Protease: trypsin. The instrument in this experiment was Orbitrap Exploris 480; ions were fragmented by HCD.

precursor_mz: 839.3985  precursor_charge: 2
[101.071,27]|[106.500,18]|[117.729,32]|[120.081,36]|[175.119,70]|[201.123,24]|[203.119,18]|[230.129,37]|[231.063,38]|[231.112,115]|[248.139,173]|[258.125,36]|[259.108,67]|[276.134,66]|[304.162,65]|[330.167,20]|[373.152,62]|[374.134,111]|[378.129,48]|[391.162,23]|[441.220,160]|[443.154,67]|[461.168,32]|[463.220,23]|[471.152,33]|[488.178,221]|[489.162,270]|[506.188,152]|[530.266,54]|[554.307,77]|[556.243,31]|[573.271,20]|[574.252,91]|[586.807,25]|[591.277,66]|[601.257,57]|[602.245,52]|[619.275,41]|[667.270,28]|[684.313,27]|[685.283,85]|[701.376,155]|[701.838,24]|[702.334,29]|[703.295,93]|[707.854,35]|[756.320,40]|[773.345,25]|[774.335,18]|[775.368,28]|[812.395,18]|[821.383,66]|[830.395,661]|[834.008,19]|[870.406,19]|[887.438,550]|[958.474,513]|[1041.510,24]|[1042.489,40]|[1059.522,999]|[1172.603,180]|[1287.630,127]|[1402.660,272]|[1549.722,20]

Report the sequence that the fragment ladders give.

The precursor's neutral mass is 1676.782 Da, given m/z 839.3985 and charge 2+.

y series, C-terminal end first, starting from the mass of water plus a proton (19.018):
y1 175.119: +156.101 = R
y2 304.162: +129.043 = E
y3 441.220: +137.058 = H
y4 554.307: +113.087 = L/I
y5 701.376: +147.069 = F
y? 887.438: +186.062 = a gap consistent with W, or A + D, or E + G
y? 958.474: +71.036 = A
y? 1059.522: +101.048 = T
y? 1172.603: +113.081 = L/I
y? 1287.630: +115.027 = D
y? 1402.660: +115.030 = D
y? 1549.722: +147.062 = F
Intact peptide (MH+) less the final y ion: 128.07 = Q

Start at 1.007 (a proton) and follow the b series from the N-terminus:
b2 276.134: +275.127 = a gap consistent with F + Q, or K + M(+15.99)
b3 391.162: +115.028 = D
b4 506.188: +115.026 = D
b5 619.275: +113.087 = L/I

Reading, N- to C-terminus: QFDDLTA<186.062>FLHER (unresolved stretches are given as masses). Leu and Ile weigh the same, so both are written L.

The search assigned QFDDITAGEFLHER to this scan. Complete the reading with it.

186.062 = GE (calculated 186.064)
Total: 1676.779 Da calculated, 1676.782 Da from the precursor.

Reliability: 0.99
Ion assignments: y9 at 1059.522, p-H2O++ at 830.395, y7 at 887.438, y8 at 958.474, y12 at 1402.660, b4-NH3 at 489.162, b4-H2O at 488.178, y10 at 1172.603, a2 at 248.139, y3 at 441.220, y5 at 701.376, b4 at 506.188, y11 at 1287.630, b3-NH3 at 374.134, b6-NH3 at 703.295, y4 at 554.307, y1 at 175.119, b2-NH3 at 259.108, a5 at 591.277, b2 at 276.134, y2 at 304.162, b3-H2O at 373.152, b5-H2O at 601.257, y9++ at 530.266, b5-NH3 at 602.245, int FDD at 378.129, b5 at 619.275, y9-NH3 at 1042.489, int DD at 231.063, b2-H2O at 258.125, imm F at 120.081, y12++ isotope at 702.334, y13++ at 775.368, a1 at 101.071, y10++ at 586.807, b7-H2O at 773.345, y9-H2O at 1041.510, y12++ at 701.838, b3 at 391.162, y13 at 1549.722, int DIT at 330.167, y7-NH3 at 870.406, b7-NH3 at 774.335